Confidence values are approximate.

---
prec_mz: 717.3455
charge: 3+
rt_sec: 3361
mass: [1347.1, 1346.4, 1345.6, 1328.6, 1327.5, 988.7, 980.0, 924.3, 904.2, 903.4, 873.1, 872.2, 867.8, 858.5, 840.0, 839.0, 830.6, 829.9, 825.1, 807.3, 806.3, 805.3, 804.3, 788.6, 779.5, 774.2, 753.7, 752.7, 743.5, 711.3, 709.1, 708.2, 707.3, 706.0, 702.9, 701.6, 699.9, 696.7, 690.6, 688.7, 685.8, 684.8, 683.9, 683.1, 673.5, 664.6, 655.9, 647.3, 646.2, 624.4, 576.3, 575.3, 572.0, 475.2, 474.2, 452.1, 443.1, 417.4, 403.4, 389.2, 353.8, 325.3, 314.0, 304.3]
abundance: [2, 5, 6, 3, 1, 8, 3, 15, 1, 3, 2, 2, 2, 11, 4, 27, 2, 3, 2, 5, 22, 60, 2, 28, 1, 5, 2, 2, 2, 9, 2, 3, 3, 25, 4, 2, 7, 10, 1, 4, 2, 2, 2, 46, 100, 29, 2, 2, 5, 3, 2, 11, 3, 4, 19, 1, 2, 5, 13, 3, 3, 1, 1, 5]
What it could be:
* (tmt)-M(ox)ASGGGVPTDEEQATGLER - 99%
Elemental formula: C84[13C]4H145N24[15N]O35S
Calculated monoisotopic mass: 2149.0160 Da
Precursor mass error: -0.6 ppm
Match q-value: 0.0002
Neutral mass: 2149.015 Da
Peptide ends: one end was not made by the enzyme
Stretches of unproven order: M1-G6, P8-E11
Ions assigned:
y2+	304.3
b7++	403.4
y3+	417.4
y4+	474.2
y4+ iso1	475.2
y5+	575.3
y5+ iso1	576.3
b11++	624.4
y6+	646.2
y6+ iso1	647.3
y12-H2O++ or y12-NH3++	664.6
y12++	673.5
b12++	688.7
b6+	706.0
precursor-H2O+++	711.3
y7+	774.2
b14++	788.6
b7+	805.3
b7+ iso1	806.3
b15-H2O++	829.9
b15++	839.0
b16-H2O++	858.5
y8+	903.4
y8+ iso1	904.2
b17++	924.3
b18++	988.7
y12-NH3+	1328.6
y12+	1345.6
y12+ iso1	1346.4

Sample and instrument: The biological material was derived from Mus musculus. Digestion: trypsin. Fragmentation mode: CID. Expect fragment mass errors of up to 0.5 m/z.